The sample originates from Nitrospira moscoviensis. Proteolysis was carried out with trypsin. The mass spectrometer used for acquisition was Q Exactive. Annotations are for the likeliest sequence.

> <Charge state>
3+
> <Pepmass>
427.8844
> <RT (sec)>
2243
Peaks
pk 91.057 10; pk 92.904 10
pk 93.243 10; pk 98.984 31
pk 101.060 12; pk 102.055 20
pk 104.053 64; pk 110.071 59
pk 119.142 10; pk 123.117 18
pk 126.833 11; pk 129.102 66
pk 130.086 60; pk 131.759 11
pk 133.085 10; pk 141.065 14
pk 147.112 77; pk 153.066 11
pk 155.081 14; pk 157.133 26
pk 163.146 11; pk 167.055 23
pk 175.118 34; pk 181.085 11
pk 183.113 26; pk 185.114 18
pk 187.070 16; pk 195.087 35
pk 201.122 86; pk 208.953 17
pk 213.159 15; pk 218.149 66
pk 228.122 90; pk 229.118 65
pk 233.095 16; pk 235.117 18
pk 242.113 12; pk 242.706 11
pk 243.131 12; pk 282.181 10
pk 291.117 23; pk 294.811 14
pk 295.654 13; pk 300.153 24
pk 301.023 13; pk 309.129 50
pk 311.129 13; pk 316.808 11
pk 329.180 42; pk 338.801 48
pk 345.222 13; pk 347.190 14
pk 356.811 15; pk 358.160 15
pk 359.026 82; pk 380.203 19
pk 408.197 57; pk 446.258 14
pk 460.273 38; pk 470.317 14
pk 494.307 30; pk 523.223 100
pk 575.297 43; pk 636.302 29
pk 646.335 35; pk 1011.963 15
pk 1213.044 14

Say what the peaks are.
- 147.112: y1 +K
- 218.149: y2 +A
- 347.190: y3 +E
- 460.273: y4 +L
- 575.297: y5 +D
- 646.335: y6 +A
- 195.087: b2 +HG
- 309.129: b3 +N
- 408.197: b4 +V
- 523.223: b5 +D
- 636.302: b6 +L
- 129.102: y1-H2O
- 130.086: y1-NH3
- 201.122: y2-NH3
- 329.180: y3-H2O
- 291.117: b3-H2O
- 380.203: a4
- 187.070: internal AD
- 229.118: internal DL
- 243.131: internal LE
- 300.153: internal DLA
- 358.160: internal DLE
- 102.055: Imm-E
- 110.071: Imm-H

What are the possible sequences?
HGNVDLADLEAK
Chance of being right: 99%

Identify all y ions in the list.
y1, y2, y3, y4, y5 and y6.